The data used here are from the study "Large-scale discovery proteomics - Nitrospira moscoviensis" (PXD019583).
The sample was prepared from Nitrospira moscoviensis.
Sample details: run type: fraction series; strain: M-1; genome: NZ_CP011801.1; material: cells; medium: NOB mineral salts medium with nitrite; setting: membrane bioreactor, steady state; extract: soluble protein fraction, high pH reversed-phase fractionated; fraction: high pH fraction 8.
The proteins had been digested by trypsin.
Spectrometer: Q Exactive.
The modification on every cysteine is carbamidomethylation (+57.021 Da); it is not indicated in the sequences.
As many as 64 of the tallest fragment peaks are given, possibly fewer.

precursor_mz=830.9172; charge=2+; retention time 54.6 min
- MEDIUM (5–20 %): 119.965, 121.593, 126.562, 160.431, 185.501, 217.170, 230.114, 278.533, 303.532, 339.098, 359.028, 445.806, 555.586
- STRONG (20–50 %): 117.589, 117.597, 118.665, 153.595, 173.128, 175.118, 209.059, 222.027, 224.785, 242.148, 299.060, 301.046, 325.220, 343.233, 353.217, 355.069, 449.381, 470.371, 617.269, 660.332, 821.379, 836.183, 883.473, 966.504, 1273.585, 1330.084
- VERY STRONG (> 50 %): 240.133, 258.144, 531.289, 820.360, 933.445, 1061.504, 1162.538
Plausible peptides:
#1 LGSLQTQLCEGGIER (secure, 99%)
Chemical formula: C68H117N21O25S; Theoretical neutral mass: 1659.8250 Da; Precursor error: -3.1 ppm; Protein: D-3-phosphoglycerate dehydrogenase (serA, A0A0K2GHQ9); Protein's organism: Nitrospira moscoviensis; Measured neutral mass: 1659.820 Da; Stretches of unproven order: L1-S3, L4-Q5, G11-E14
Annotation: 175.118 (y1) | 230.114 (int. QT) | 240.133 (b3-H2O) | 242.148 (int. LQ) | 258.144 (b3) | 353.217 (b4-H2O) | 531.289 (y5) | 660.332 (y6) | 820.360 (y7) | 933.445 (y8) | 1061.504 (y9) | 1162.538 (y10) | 1273.585 (y11-NH3)